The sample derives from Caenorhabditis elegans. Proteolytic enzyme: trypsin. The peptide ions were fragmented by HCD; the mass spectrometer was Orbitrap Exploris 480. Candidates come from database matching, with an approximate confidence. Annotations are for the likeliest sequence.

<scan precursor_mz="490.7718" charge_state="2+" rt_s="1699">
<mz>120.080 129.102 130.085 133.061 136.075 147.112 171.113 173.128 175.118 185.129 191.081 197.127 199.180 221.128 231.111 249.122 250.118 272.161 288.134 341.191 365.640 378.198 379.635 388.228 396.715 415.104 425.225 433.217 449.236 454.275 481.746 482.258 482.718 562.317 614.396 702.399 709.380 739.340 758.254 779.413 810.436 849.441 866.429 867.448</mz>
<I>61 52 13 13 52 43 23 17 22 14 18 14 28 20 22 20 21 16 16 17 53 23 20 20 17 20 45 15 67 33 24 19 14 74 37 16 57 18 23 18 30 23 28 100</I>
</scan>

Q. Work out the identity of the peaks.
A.
y1	147.112
y4	378.198
y5	449.236
y6	562.317
y7	709.380
y8	810.436
y9	867.448
b2	171.113
b3	272.161
y1-H2O	129.102
y1-NH3	130.085
y8-H2O^2+	396.715
y9-H2O	849.441
y9-H2O^2+	425.225
precursor-NH3^2+	482.258
int IA	185.129
int TF-CO	221.128
int TF-H2O	231.111
int TF	249.122
immonium F	120.080

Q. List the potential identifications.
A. LGTFIASGSK
Est. probability: 99%

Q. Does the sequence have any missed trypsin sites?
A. Zero missed sites.

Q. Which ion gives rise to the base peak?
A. m/z 867.448 is due to y9, that is, the last 9 residues (GTFIASGSK), charge 1+.